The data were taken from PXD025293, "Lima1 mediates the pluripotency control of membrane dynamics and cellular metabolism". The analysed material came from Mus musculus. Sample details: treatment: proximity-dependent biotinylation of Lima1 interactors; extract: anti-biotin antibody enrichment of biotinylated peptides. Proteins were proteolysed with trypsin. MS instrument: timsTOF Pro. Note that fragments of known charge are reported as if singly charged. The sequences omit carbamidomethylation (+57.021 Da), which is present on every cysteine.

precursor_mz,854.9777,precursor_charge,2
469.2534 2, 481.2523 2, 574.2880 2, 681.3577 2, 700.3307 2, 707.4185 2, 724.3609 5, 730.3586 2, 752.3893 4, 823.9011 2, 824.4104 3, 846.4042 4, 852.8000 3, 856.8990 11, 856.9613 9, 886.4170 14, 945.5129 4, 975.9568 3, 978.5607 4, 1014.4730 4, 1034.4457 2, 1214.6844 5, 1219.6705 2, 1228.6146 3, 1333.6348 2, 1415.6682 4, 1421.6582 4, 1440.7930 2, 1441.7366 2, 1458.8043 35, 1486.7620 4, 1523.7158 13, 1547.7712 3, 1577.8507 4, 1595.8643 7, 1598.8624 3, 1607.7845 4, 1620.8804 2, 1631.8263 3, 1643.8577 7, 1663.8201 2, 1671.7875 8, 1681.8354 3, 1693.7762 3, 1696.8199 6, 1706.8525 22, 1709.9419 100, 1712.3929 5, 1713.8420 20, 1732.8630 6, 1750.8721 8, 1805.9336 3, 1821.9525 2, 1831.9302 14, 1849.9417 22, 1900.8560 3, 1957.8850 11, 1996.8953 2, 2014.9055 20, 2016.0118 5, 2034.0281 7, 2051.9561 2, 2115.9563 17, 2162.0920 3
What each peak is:
ion	m/z
y5	681.3577
y6	752.3893
y8	978.5607
y10	1214.6844
y12	1458.8043
y13	1595.8643
y12-18	1440.7930
y13-18	1577.8507
Top hit: IHPFHVLIALETYR 90%
PTMs: none
Chemical formula: C82H125N21O19
Share of listed intensity explained: 13%
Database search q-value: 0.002
From protein: RNA-binding protein Ro60 (RO60, O08848)
Residues: 319-332
Protein's organism: Mus musculus
Stretches of unproven order: P3-F4, H5-V6, L10-R14